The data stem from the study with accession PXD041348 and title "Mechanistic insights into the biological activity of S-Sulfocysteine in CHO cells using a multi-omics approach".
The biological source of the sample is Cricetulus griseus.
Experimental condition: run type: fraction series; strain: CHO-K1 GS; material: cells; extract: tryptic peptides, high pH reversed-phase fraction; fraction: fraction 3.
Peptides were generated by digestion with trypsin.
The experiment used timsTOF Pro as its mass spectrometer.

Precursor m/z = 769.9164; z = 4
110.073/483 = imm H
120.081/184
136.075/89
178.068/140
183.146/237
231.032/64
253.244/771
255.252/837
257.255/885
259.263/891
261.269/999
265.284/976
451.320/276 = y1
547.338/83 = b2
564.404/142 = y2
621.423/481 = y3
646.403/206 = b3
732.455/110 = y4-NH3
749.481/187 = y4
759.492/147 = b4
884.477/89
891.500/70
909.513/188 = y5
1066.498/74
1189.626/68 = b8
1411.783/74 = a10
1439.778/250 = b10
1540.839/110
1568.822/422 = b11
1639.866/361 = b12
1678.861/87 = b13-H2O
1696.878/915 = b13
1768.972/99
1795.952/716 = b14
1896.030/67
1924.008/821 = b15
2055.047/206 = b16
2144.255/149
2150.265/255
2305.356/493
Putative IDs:
#1 (+304.21)-EIVLSNNDLHEAGVQMLC(+57.02)QGLK(+304.21) (confidence 0.99)
Modifications: a TMTpro tag on the N-terminus, carbamidomethylation on C18 and a TMTpro tag on K22 | Chemical formula: C120[13C]14H224N32[15N]4O41S2 | Precursor mass error: +0.7 ppm | Intensity explained: 45% | Bond coverage: 16 of 21 | Source protein: Ribonuclease inhibitor (Rnh1, A0A061IDQ0) | Order not fixed by the main ion series: E1-I2, S5-D8, L9-H10